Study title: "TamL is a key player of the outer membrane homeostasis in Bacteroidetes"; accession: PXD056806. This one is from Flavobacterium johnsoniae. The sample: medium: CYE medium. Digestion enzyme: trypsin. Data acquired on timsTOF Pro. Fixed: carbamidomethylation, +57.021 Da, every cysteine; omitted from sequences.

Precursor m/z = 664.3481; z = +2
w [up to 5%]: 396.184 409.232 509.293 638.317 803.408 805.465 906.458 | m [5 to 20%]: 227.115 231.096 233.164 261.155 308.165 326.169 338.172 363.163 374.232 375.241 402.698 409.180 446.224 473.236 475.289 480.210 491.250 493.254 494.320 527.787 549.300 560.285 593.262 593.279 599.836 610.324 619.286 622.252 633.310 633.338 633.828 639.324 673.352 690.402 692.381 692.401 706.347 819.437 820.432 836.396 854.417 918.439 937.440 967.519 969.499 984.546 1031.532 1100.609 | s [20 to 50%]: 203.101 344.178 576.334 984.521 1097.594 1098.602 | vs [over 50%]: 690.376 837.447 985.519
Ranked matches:
  TELFFNTTINK [0.99]
PTMs: none; Chemical formula: C61H94N14O19; Calculated mass: 1326.6820 Da; Precursor mass error: -0.2 ppm; Share of listed intensity explained: 59%; Bond coverage: 7 of 10; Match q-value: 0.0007; Stretches of unproven order: T1-E2, T8-I9, N10-K11
Identified fragments:
| m/z | ion |
|---|---|
| 203.101 | a2 |
| 231.096 | b2 |
| 261.155 | y2 |
| 326.169 | b3-H2O |
| 344.178 | b3 |
| 363.163 | int(FNT) |
| 473.236 | b4-H2O |
| 475.289 | y4 |
| 491.250 | b4 |
| 549.300 | y9 2+ |
| 576.334 | y5 |
| 610.324 | a5 |
| 638.317 | b5 |
| 673.352 | y6-NH3 |
| 690.376 | y6 |
| 819.437 | y7-H2O |
| 837.447 | y7 |
| 937.440 | b8-NH3 |
| 984.521 | y8 |
| 1097.594 | y9 |
| 1098.602 | y9 13C |